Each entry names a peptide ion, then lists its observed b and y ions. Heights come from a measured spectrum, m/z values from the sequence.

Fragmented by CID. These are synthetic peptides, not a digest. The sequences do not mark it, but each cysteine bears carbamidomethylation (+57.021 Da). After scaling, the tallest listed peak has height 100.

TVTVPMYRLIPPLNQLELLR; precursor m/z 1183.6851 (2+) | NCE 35
401.239, 12 b4
401.287, 12 y3
498.292, 1 b5
530.330, 2 y4
629.333, 1 b6
636.363, 1 b11(2+)
643.414, 2 y5
653.398, 2 y11(2+)
684.889, 2 b12(2+)
741.431, 1 b13(2+)
771.472, 4 y6
792.396, 14 b7
798.453, 2 b14(2+)
862.482, 3 b15(2+)
869.522, 10 y14(2+)
885.515, 6 y7
919.024, 2 b16(2+)
948.497, 20 b8
998.599, 6 y8
1033.103, 8 y17(2+)
1040.087, 7 b18(2+)
1061.581, 21 b9
1083.627, 9 y18(2+)
1095.652, 14 y9
1096.629, 7 b19(2+)
1133.161, 25 y19(2+)
1174.665, 73 b10
1192.705, 100 y10
1271.718, 5 b11
1305.789, 23 y11
1368.771, 3 b12
1418.873, 28 y12
1481.855, 6 b13
1574.974, 1 y13
1595.898, 8 b14
1723.956, 3 b15
1738.037, 1 y14
1837.040, 3 b16
1869.078, 1 y15
1966.083, 14 b17
1966.131, 14 y16

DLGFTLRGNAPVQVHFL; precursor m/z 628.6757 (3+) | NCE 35
229.118, 9 b2
258.152, 1 y4(2+)
279.170, 2 y2
286.140, 6 b3
322.182, 1 y5(2+)
402.224, 2 b7(2+)
416.229, 3 y3
420.242, 24 y7(2+)
433.208, 6 b4
455.761, 5 y8(2+)
487.756, 4 b9(2+)
515.298, 18 y4
523.275, 23 b10(2+)
534.256, 6 b5
541.293, 8 y10(2+)
571.801, 14 b11(2+)
619.344, 27 y11(2+)
621.336, 1 b12(2+)
643.356, 5 y5
647.340, 25 b6
675.886, 14 y12(2+)
685.365, 5 b13(2+)
726.410, 47 y13(2+)
734.899, 3 b14(2+)
742.425, 4 y6
799.944, 10 y14(2+)
803.428, 6 b15(2+)
803.441, 6 b7
828.454, 100 y15(2+)
839.477, 19 y7
860.462, 3 b8
876.963, 7 b16(2+)
910.515, 2 y8
974.505, 1 b9
1024.557, 1 y9
1045.542, 7 b10
1081.579, 1 y10
1142.595, 1 b11
1241.664, 1 b12

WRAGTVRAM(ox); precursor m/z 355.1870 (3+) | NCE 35
166.053, 19 y1
172.097, 2 b2(2+)
197.099, 1 y3(2+)
207.616, 3 b3(2+)
236.127, 6 b4(2+)
237.090, 46 y2
246.634, 25 y4(2+)
286.651, 51 b5(2+)
297.157, 22 y5(2+)
336.185, 27 b6(2+)
361.187, 1 y7(2+)
393.191, 96 y3
414.225, 72 b3
414.235, 72 b7(2+)
439.237, 100 y8(2+)
449.754, 40 b8(2+)
471.246, 11 b4
492.260, 70 y4
572.294, 15 b5
593.308, 7 y5
650.329, 3 y6
671.362, 1 b6
721.366, 2 y7

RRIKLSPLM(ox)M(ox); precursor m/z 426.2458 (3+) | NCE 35
157.108, 1 b2(2+)
166.053, 12 y1
277.698, 1 b4(2+)
313.089, 7 y2
313.210, 7 b2
334.240, 1 b5(2+)
377.756, 3 b6(2+)
426.173, 1 y3
426.222, 1 y7(2+)
426.282, 1 b7(2+)
426.294, 1 b3
482.764, 34 y8(2+)
482.824, 34 b8(2+)
523.225, 1 y4
554.389, 1 b4
556.342, 100 b9(2+)
610.258, 1 y5
667.473, 1 b5
723.342, 1 y6
754.505, 1 b6
851.437, 1 y7
851.557, 1 b7
964.521, 1 y8
964.641, 1 b8

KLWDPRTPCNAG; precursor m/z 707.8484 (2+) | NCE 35
242.186, 2 b2
261.119, 11 y3
388.179, 1 y7(2+)
398.727, 1 b6(2+)
421.150, 5 y4
428.266, 4 b3
436.706, 1 y8(2+)
449.251, 1 b7(2+)
494.219, 1 y9(2+)
518.203, 3 y5
543.293, 62 b4
587.259, 1 y10(2+)
619.250, 2 y6
634.814, 6 b10(2+)
640.345, 3 b5
643.801, 3 y11(2+)
670.332, 7 b11(2+)
775.352, 1 y7
796.446, 1 b6
872.404, 100 y8
897.494, 3 b7
987.431, 4 y9
994.547, 1 b8
1173.511, 9 y10
1268.620, 1 b10
1286.595, 3 y11

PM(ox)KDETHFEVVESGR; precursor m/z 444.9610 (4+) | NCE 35
160.090, 1 y3(2+)
175.119, 2 y1
187.099, 1 b3(2+)
224.611, 1 y4(2+)
232.140, 4 y2
245.095, 1 b2
274.145, 4 y5(2+)
309.134, 1 b5(2+)
319.172, 22 y3
323.680, 1 y6(2+)
359.657, 1 b6(2+)
373.190, 1 b3
377.831, 11 b9(3+)
387.528, 1 y10(3+)
388.201, 2 y7(2+)
410.854, 26 b10(3+)
428.187, 4 b7(2+)
430.542, 18 y11(3+)
448.215, 1 y4
461.735, 1 y8(2+)
468.885, 1 y12(3+)
486.891, 12 b12(3+)
488.217, 2 b4
501.721, 2 b8(2+)
515.901, 3 b13(3+)
530.265, 1 y9(2+)
547.283, 6 y5
560.595, 1 y14(3+)
566.242, 16 b9(2+)
615.777, 100 b10(2+)
617.260, 21 b5
645.310, 1 y11(2+)
646.352, 2 y6
665.311, 26 b11(2+)
718.308, 1 b6
729.832, 4 b12(2+)
766.871, 1 y13(2+)
773.348, 1 b13(2+)
775.394, 1 y7
801.859, 1 b14(2+)
1131.478, 1 b9

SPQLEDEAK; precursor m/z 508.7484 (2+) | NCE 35
147.113, 2 y1
185.092, 11 b2
218.150, 30 y2
231.613, 1 y4(2+)
296.135, 3 y5(2+)
313.151, 8 b3
347.193, 14 y3
416.706, 31 y7(2+)
426.235, 18 b4
462.219, 29 y4
465.232, 100 y8(2+)
555.277, 11 b5
591.262, 67 y5
670.304, 14 b6
704.346, 80 y6
799.347, 23 b7
832.405, 42 y7
870.384, 6 b8
929.457, 1 y8

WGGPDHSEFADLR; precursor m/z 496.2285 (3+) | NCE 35
175.119, 2 y1
202.119, 1 y3(2+)
237.637, 3 y4(2+)
244.108, 4 b2
288.203, 100 y2
301.130, 2 b3
311.171, 35 y5(2+)
325.638, 2 b6(2+)
369.154, 1 b7(2+)
375.693, 1 y6(2+)
398.182, 1 b4
403.230, 20 y3
419.209, 3 y7(2+)
433.675, 6 b8(2+)
474.267, 35 y4
487.738, 5 y8(2+)
507.209, 5 b9(2+)
513.209, 1 b5
542.728, 2 b10(2+)
545.252, 1 y9(2+)
593.778, 10 y10(2+)
600.241, 100 b11(2+)
621.336, 43 y5
622.289, 55 y11(2+)
650.799, 49 y12(2+)
656.783, 1 b12(2+)
737.300, 1 b7
750.378, 4 y6
837.410, 4 y7
866.343, 2 b8
974.469, 1 y8
1013.411, 3 b9
1084.448, 1 b10
1089.496, 1 y9

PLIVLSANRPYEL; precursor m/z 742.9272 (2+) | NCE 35
211.144, 3 b2
261.145, 6 y2
324.228, 23 b3
396.206, 2 y6(2+)
423.297, 28 b4
424.208, 8 y3
475.241, 2 y8(2+)
482.801, 2 b9(2+)
521.261, 50 y4
531.783, 1 y9(2+)
536.381, 33 b5
581.317, 2 y10(2+)
612.859, 13 b11(2+)
623.413, 18 b6
637.859, 2 y11(2+)
677.362, 100 y5
677.380, 100 b12(2+)
694.401, 8 y12(2+)
694.450, 8 b7
791.405, 38 y6
808.493, 8 b8
862.442, 39 y7
949.474, 94 y8
964.594, 81 b9
1061.647, 1 b10
1062.558, 52 y9
1161.626, 31 y10
1224.710, 10 b11
1274.710, 16 y11
1353.753, 1 b12
1387.794, 1 y12

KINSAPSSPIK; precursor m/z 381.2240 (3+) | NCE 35
121.597, 1 b2(2+)
147.113, 1 y1
179.128, 1 y3(2+)
222.134, 7 b4(2+)
222.644, 1 y4(2+)
242.186, 1 b2
257.653, 71 b5(2+)
260.197, 1 y2
266.160, 1 y5(2+)
306.179, 9 b6(2+)
314.687, 71 y6(2+)
350.205, 3 y7(2+)
356.229, 1 b3
357.250, 3 y3
393.211, 1 b8(2+)
393.721, 1 y8(2+)
443.261, 38 b4
444.282, 10 y4
450.743, 4 y9(2+)
507.285, 1 y10(2+)
514.298, 44 b5
531.314, 4 y5
611.351, 8 b6
628.366, 100 y6
699.404, 1 y7
786.436, 1 y8
882.468, 1 b9
900.479, 1 y9

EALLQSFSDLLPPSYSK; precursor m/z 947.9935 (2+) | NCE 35
314.171, 1 b3
397.208, 1 y3
427.255, 1 b4
452.761, 1 y8(2+)
484.240, 1 y4
510.274, 1 y9(2+)
555.314, 1 b5
581.293, 2 y5
627.324, 1 y11(2+)
642.346, 1 b6
678.346, 100 y6
734.870, 1 y13(2+)
789.414, 1 b7
791.412, 7 y14(2+)
791.430, 7 y7
847.954, 1 y15(2+)
876.446, 1 b8
883.472, 1 y16(2+)
904.514, 3 y8
991.473, 1 b9
1019.541, 2 y9
1104.557, 7 b10
1106.573, 5 y10
1217.641, 43 b11
1253.641, 2 y11
1314.694, 1 b12
1340.673, 5 y12
1411.747, 1 b13
1468.732, 2 y13
1498.779, 1 b14
1581.816, 1 y14
1661.842, 1 b15
1694.900, 1 y15
1748.874, 1 b16
1765.937, 1 y16

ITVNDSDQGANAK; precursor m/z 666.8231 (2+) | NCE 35
215.139, 9 b2
218.150, 4 y2
314.207, 2 b3
332.193, 25 y3
352.172, 1 y7(2+)
403.230, 9 y4
428.250, 10 b4
453.202, 1 y9(2+)
460.251, 36 y5
510.223, 10 y10(2+)
543.277, 26 b5
559.757, 100 y11(2+)
588.310, 35 y6
610.281, 36 y12(2+)
630.309, 7 b6
703.337, 23 y7
745.336, 16 b7
790.369, 54 y8
873.395, 9 b8
905.396, 56 y9
930.416, 6 b9
1001.453, 16 b10
1019.439, 88 y10
1115.496, 8 b11
1118.507, 60 y11
1186.533, 6 b12
1219.555, 5 y12

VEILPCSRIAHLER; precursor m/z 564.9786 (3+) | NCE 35
175.119, 5 y1
209.126, 1 y3(2+)
229.118, 18 b2
277.656, 2 y4(2+)
304.162, 1 y2
313.174, 1 y5(2+)
342.202, 15 b3
417.246, 2 y3
455.286, 6 b4
478.255, 2 b8(2+)
491.283, 2 y8(2+)
534.797, 2 b9(2+)
552.339, 3 b5
554.305, 6 y4
570.316, 1 b10(2+)
571.298, 1 y9(2+)
619.825, 68 y10(2+)
625.342, 1 y5
638.845, 1 b11(2+)
676.367, 34 y11(2+)
695.387, 3 b12(2+)
712.370, 1 b6
732.909, 100 y12(2+)
738.426, 1 y6
759.909, 2 b13(2+)
797.430, 13 y13(2+)
799.402, 1 b7
894.527, 1 y7
955.503, 1 b8
981.559, 1 y8
1068.587, 1 b9

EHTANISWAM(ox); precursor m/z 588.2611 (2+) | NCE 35
166.053, 3 y1
237.090, 34 y2
267.109, 2 b2
277.122, 1 b5(2+)
368.156, 1 b3
377.180, 1 b7(2+)
423.170, 35 y3
439.194, 2 b4
470.220, 5 b8(2+)
505.738, 7 b9(2+)
510.202, 100 y4
523.740, 3 y9(2+)
553.237, 10 b5
623.286, 10 y5
666.321, 83 b6
737.329, 7 y6
753.353, 30 b7
808.366, 2 y7
909.413, 4 y8
939.432, 50 b8
1010.469, 71 b9
1046.472, 1 y9